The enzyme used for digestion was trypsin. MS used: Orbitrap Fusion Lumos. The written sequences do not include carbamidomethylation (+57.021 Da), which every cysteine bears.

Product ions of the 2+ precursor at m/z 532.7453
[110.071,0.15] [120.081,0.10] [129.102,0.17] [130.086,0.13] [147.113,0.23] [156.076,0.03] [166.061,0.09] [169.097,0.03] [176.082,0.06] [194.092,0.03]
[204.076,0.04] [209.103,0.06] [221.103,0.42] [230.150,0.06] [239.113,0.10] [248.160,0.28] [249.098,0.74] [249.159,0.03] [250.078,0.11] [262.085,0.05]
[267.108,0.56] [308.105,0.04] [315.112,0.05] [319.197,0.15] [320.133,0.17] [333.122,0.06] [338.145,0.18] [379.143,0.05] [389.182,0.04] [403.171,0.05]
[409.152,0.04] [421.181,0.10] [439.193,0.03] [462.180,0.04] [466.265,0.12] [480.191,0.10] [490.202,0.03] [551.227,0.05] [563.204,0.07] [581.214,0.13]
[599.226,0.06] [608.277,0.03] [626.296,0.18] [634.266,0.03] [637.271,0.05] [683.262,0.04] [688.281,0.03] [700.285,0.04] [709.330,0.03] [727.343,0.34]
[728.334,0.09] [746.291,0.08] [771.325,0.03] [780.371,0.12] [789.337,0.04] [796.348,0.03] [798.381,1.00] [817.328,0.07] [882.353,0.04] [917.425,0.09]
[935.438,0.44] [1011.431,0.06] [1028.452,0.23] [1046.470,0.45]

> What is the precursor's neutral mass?
It is 1063.476 Da, since (m/z − 1.00728) × 2 gives that value.

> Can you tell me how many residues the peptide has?
9 residues.

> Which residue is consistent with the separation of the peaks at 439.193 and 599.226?
The gap comes to 160.033. The residue that fits is cysteine (C) with carbamidomethylation, residue mass 160.031.

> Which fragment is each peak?
147.113 = y1 +K, 248.160 = y2 +T, 319.197 = y3 +A, 466.265 = y4 +F, 626.296 = y5 +C, 727.343 = y6 +T, 798.381 = y7 +A, 935.438 = y8 +H, 267.108 = b2 +EH, 338.145 = b3 +A, 439.193 = b4 +T, 599.226 = b5 +C, 746.291 = b6 +F, 817.328 = b7 +A, 129.102 = y1-H2O, 130.086 = y1-NH3, 230.150 = y2-H2O, 709.330 = y6-H2O, 780.371 = y7-H2O, 917.425 = y8-H2O, 249.098 = b2-H2O, 320.133 = b3-H2O, 421.181 = b4-H2O, 581.214 = b5-H2O, 239.113 = a2, 789.337 = a7, 209.103 = int(HA), 262.085 = int(TC), 308.105 = int(CF), 315.112 = int(ATC-H2O), 333.122 = int(ATC), 379.143 = int(CFA), 409.152 = int(TCF), 480.191 = int(ATCF), 110.071 = imm(H), 120.081 = imm(F)

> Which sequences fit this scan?
EHATCFATK (confidence 99%)